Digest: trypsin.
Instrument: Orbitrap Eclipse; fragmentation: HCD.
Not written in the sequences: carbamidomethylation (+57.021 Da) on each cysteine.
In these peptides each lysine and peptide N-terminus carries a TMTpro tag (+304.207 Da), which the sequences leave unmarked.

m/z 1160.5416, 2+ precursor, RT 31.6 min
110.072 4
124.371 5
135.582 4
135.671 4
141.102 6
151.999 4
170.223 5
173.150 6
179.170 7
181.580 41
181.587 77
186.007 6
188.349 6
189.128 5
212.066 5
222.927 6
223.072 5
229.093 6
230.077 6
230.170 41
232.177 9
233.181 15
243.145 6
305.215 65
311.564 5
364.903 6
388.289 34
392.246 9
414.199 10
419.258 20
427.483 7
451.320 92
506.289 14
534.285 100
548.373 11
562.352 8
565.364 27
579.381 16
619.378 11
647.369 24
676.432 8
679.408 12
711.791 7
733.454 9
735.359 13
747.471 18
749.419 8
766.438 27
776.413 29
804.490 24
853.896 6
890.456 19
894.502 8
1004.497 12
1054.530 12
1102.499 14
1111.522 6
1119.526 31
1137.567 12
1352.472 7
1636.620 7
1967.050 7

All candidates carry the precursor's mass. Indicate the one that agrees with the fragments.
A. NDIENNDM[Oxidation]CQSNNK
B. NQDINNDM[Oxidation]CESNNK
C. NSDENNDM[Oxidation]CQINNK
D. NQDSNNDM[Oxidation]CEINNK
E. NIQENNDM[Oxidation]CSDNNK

A - NDIENNDM[Oxidation]CQSNNK. For the b and y ions, the match counts are 13 for A, 5 for B, 5 for C, 4 for D and 4 for E.

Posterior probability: 99%
Marked peaks:
- int(NN), 229.093
- int(ND), 230.077
- tag ion, 305.215
- b1+, 419.258
- y1+, 451.320
- a2+, 506.289
- b2+, 534.285
- y2+, 565.364
- a3+, 619.378
- b3+, 647.369
- y3+, 679.408
- y4-NH3+, 749.419
- y4+, 766.438
- b4+, 776.413
- b5+, 890.456
- y5+, 894.502
- b6+, 1004.497
- y6+, 1054.530
- b7-NH3+, 1102.499
- b7+, 1119.526
- y7-CH4SO+, 1137.567